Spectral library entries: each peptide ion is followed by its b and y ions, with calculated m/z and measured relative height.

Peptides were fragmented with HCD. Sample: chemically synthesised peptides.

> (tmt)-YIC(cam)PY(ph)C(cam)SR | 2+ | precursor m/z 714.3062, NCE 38
Ion at 175.119, int. 420 "y1"
Ion at 262.151, int. 140 "y2"
Ion at 381.636, int. 20 "y5²⁺"
Ion at 393.234, int. 989 "b1"
Ion at 422.182, int. 80 "y3"
Ion at 461.651, int. 20 "y6²⁺"
Ion at 506.318, int. 619 "b2"
Ion at 665.211, int. 20 "y4"
Ion at 666.348, int. 999 "b3"
Ion at 762.264, int. 450 "y5"
Ion at 763.401, int. 20 "b4"
Ion at 922.295, int. 360 "y6"
Ion at 1006.431, int. 150 "b5"
Ion at 1035.379, int. 350 "y7"
Ion at 1166.461, int. 30 "b6"

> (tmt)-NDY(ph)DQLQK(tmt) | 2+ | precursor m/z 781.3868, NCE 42
Ion at 344.213, int. 440 "b1"
Ion at 376.276, int. 909 "y1"
Ion at 459.240, int. 999 "b2"
Ion at 504.334, int. 440 "y2"
Ion at 617.418, int. 220 "y3"
Ion at 702.270, int. 150 "b3"
Ion at 745.477, int. 310 "y4"
Ion at 817.297, int. 609 "b4"
Ion at 860.504, int. 80 "y5"
Ion at 945.355, int. 320 "b5"
Ion at 1058.439, int. 120 "b6"
Ion at 1186.498, int. 80 "b7"

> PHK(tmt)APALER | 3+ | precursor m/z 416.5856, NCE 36
Ion at 175.119, int. 529 "y1"
Ion at 235.119, int. 899 "b2"
Ion at 293.171, int. 70 "y5²⁺"
Ion at 296.692, int. 500 "b3²⁺"
Ion at 304.162, int. 50 "y2"
Ion at 332.211, int. 170 "b4²⁺"
Ion at 417.246, int. 250 "y3"
Ion at 488.283, int. 140 "y4"
Ion at 507.319, int. 899 "y7²⁺"
Ion at 575.848, int. 390 "y8²⁺"
Ion at 585.336, int. 999 "y5"
Ion at 656.373, int. 470 "y6"